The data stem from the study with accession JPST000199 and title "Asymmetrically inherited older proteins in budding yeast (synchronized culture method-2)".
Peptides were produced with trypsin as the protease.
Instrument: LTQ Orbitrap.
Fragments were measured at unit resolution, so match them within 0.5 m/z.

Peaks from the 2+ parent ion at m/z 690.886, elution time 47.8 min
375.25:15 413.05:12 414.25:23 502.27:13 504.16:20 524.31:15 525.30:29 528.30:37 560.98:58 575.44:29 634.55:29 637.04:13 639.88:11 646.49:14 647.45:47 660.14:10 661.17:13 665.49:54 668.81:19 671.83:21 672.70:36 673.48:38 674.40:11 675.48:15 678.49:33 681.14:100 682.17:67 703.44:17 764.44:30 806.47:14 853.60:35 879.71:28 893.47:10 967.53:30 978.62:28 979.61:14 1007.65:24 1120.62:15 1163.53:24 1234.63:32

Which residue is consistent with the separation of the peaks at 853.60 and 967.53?
A residue mass of 114.04, that of asparagine (N), matches the observed gap of 113.93.

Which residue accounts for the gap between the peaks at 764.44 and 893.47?
A residue mass of 129.04, that of glutamate (E), matches the observed gap of 129.03.

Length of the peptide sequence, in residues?
12 residues long.

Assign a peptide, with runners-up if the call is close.
1) IFLNEVHNPVAK (99%)

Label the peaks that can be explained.
414.25 y4, 528.30 y5, 560.98 y10++, 634.55 y11++, 665.49 y6, 764.44 y7, 853.60 b7, 893.47 y8, 967.53 b8, 1007.65 y9, 1120.62 y10, 1163.53 b10, 1234.63 b11

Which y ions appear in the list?
y4, y5, y6, y7, y8, y9, y10 and y11.

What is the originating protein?
Chromo domain-containing protein 1 (CHD1, P32657), residues 1210 to 1221.